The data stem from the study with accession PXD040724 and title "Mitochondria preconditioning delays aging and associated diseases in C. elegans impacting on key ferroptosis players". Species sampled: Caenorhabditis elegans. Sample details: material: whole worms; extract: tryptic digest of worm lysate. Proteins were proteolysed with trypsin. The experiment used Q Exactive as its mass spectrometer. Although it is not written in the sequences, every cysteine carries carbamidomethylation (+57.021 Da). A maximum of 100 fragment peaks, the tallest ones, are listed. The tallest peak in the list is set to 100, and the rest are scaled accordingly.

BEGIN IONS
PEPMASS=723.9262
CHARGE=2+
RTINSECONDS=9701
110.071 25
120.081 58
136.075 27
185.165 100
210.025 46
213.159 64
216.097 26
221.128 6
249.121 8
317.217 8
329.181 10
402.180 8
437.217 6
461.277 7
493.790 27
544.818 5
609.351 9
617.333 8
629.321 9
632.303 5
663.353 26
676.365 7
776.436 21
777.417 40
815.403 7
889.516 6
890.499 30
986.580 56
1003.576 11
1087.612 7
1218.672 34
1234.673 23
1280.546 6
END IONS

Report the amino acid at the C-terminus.
Arginine (R)

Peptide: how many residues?
It contains 13 residues.

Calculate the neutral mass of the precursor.
Computed: 1445.838 Da. Method: (m/z − 1.00728) × 2.

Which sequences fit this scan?
1. IVFTPLLGLNGFR - 99%

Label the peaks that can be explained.
immonium F 120.081
a2 185.165
b2 213.159
int. FT-CO 221.128
int. FT 249.121
b4 461.277
y9++ 493.790
y6 663.353
y7 776.436
y8 889.516
y9 986.580
y10 1087.612
y11 1234.673